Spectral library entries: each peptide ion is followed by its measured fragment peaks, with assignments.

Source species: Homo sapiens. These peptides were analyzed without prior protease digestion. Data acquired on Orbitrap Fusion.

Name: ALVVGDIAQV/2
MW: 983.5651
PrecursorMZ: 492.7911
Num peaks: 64
84.044 226 immonium Q-NH3
84.080 67
86.096 999 immonium L/I
101.071 200 immonium Q
118.086 402 y1
120.080 123
129.102 59
132.102 121
136.075 111
143.117 56
157.133 669 a2
159.091 59
166.086 97
171.113 55
171.149 123 VV-CO internal
173.128 73
173.485 112
183.112 162
185.128 847 b2
185.165 94 LV-CO internal
199.144 129 VV internal
199.181 93
200.103 148 AQ internal
201.124 74
213.160 70 LV internal
223.108 79
227.175 73
228.134 327 y2-H2O
229.118 301 y2-NH3
239.175 122
246.145 235 y2
272.124 256 VGD internal
284.197 687 b3
286.140 142 GDI internal
300.156 172 y3-NH3
314.171 67
317.182 96 y3
355.270 57 a4
357.177 182 GDIA internal
357.213 115
371.192 106 VVGD internal
383.266 248 b4
385.208 86 VGDI internal
413.241 65 y4-NH3
430.266 58 y4
456.245 137
483.823 59
484.277 93 precursor-NH3++
485.236 113
540.244 95
555.314 353 b6
569.328 55
584.304 212 y6-H2O
602.316 237 y6
668.398 434 b7
672.336 57
683.372 151 y7-H2O
701.382 507 y7
739.436 575 b8
800.451 292 y8
867.493 637 b9
886.433 77
983.506 69
985.398 74
Match confidence: almost certain

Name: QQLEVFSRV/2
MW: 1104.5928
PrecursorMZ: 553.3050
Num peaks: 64
84.045 57 immonium E-H2O
84.082 23
86.097 167 immonium L/I
101.072 22 a1
102.055 16 immonium E
110.072 55
112.088 17 immonium R-NH3
118.087 20 y1
120.082 52 immonium F
128.083 27
129.067 35
129.103 42
132.103 17
136.077 59
146.093 14
157.135 32
166.087 17
173.129 14
173.480 29
201.124 16
211.121 22
215.140 15
239.117 42 b2-H2O
240.101 61 b2-NH3
243.137 52
257.126 16 b2
257.163 14 y2-NH3
274.190 16 y2
295.168 15
322.191 23
325.190 16
353.186 50 b3-NH3
361.223 28 y3
369.235 28
409.224 20
422.264 28
423.202 19
465.212 23
481.244 18 b4-H2O
482.239 105
508.294 192 y4
575.507 17
581.300 32 b5-NH3
584.356 21
607.364 150 y5
616.409 54
626.302 16
637.338 21
645.379 35
678.040 12
695.331 12
718.397 34 y6-H2O
736.409 171 y6
750.420 33
759.502 12
800.533 173
811.451 25
849.491 185 y7
861.457 13
971.506 38 b8-NH3
988.533 94 b8
1070.571 42
1087.602 695
1105.613 999 precursor
Match confidence: almost certain

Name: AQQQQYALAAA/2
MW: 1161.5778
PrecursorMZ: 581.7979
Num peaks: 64
84.043 12 immonium Q-NH3
86.096 102 immonium L/I
101.071 24 immonium Q
115.086 30
136.075 81 immonium Y
143.081 64 y2-H2O
146.092 12
157.133 22 AL-CO internal
161.092 121 y2
173.487 14
183.077 21 b2-NH3
185.128 32 AL internal
200.103 48 b2
232.129 49 y3
235.108 12 YA internal
239.114 18
240.098 40
256.165 28 ALA internal
257.124 54 QQ internal
311.136 11 b3-NH3
328.162 33 b3
345.213 24 y4
360.178 11
363.166 11 QYA internal
367.172 18
368.156 46
374.175 41
385.183 33 QQQ internal
401.180 12
403.162 23
416.251 33 y5
439.194 17 b4-NH3
456.221 35 b4
473.249 12
474.199 22
493.240 16
496.214 11
531.220 12
545.236 13
567.253 22 b5-NH3
572.275 12
579.314 34 y6
584.279 106 b5
602.259 19
619.280 11
672.307 12
707.355 20
730.315 24 b6-NH3
747.342 130 b6
783.344 16
784.335 14
800.369 21 b7-H2O
801.354 63 b7-NH3
818.379 456 b7
874.446 15
903.464 13 a8
913.446 11 b8-H2O
914.440 36 b8-NH3
931.463 534 b8
985.472 23 b9-NH3
1002.501 999 b9
1073.538 353 b10
1144.571 29
1161.572 82
Match confidence: almost certain

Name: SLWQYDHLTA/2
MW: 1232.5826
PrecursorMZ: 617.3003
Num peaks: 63
86.094 109 immonium L/I
110.071 39 immonium H
120.081 25
136.076 36 immonium Y
146.521 30
146.528 21
146.544 29
146.552 36
146.560 35
146.567 36
146.575 39
146.583 55
146.590 69
146.598 171
146.606 228
146.624 180
146.632 93
146.640 62
146.648 52
146.656 38
146.663 35
146.671 38
146.679 34
146.686 20
146.694 22
146.733 20
159.092 155 immonium W
170.060 32
173.129 151 a2
173.484 27
187.086 26
191.103 32 y2
199.180 25
201.124 51 b2
204.114 15
227.175 17
229.119 15
298.119 27
315.146 42
319.112 20
372.708 16
384.122 19
416.155 42 YDH internal
526.207 23
527.187 31
529.242 29 YDHL internal
556.271 30 y5
564.220 22
569.546 20
582.323 22
640.382 36
678.319 22 b5
719.336 61 y6
804.868 24
830.370 49 y7-NH3
847.396 95 y7
965.413 30
969.529 26
1033.473 410 y8
1126.542 48 b9-H2O
1144.544 280 b9
1232.492 79
1233.593 999 precursor
Match confidence: almost certain

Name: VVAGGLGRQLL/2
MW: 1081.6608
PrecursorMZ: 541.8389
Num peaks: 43
84.081 13
86.096 85 immonium L/I
118.086 14
120.081 11
129.102 15
132.102 14 y1
136.076 63
143.118 16
171.149 198 a2
173.128 30
199.144 129 b2
201.124 13
242.150 11 QL internal
270.181 25 b3
281.150 13
325.162 10
341.219 13
497.308 23 b6
512.294 23
586.368 109 y5
612.360 13
640.352 20
699.450 25 y6
710.430 16 b8
725.442 33
753.435 26
756.471 65 y7
771.447 38
791.440 24
801.452 38
813.493 238 y8
838.489 69 b9
842.533 11
867.507 11 y9-NH3
881.478 36
884.530 786 y9
923.578 46 a10
951.573 136 b10
964.515 52
983.597 51 y10
1064.650 22
1082.574 87
1082.668 999 precursor
Match confidence: almost certain